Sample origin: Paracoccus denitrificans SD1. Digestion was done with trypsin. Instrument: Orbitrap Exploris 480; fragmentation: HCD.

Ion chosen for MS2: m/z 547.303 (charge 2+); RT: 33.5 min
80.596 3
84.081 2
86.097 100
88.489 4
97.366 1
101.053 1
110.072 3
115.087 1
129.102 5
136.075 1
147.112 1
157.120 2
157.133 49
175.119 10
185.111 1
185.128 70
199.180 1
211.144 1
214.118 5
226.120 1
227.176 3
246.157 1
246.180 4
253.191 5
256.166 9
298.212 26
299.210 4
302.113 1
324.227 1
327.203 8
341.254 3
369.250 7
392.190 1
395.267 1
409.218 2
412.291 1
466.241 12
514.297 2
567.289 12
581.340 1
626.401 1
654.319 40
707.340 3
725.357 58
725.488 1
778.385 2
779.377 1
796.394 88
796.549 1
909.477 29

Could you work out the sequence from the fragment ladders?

The precursor at m/z 547.303 with charge 2+ has a neutral mass of 1092.591 Da.

Start at 19.018 (water plus a proton) and follow the y series from the C-terminus:
y1 175.119: +156.101 = R
y2 246.157: +71.038 = A
y3 409.218: +163.061 = Y
y4 466.241: +57.023 = G
y5 567.289: +101.048 = T
y6 654.319: +87.030 = S
y7 725.357: +71.038 = A
y8 796.394: +71.037 = A
y9 909.477: +113.083 = L/I
Final y -> MH+: 184.12 = a gap, perhaps A + L/I

b ladder as read from the N-terminus, with a proton (1.007) as the base:
b2 185.128: +184.121 = a gap, perhaps A + L/I
b3 298.212: +113.084 = L/I
b4 369.250: +71.038 = A

Putting the steps together: [184.121]LAASTGYAR. This is not a full sequence. L is written for L/I.

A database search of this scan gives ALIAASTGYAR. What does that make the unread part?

184.121 = AL (calculated 184.121)
The whole peptide comes to 1092.593 Da, against 1092.591 measured.

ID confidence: 0.99
Marked peaks: 86.097 is imm. L/I, 136.075 is imm. Y, 157.133 is a2, 175.119 is y1, 185.128 is b2, 199.180 is internal-LI-CO, 227.176 is internal-LI, 246.157 is y2, 256.166 is internal-IAA, 298.212 is b3, 341.254 is a4, 369.250 is b4, 392.190 is y3-NH3, 409.218 is y3, 466.241 is y4, 567.289 is y5, 654.319 is y6, 707.340 is y7-H2O, 725.357 is y7, 778.385 is y8-H2O, 796.394 is y8, 909.477 is y9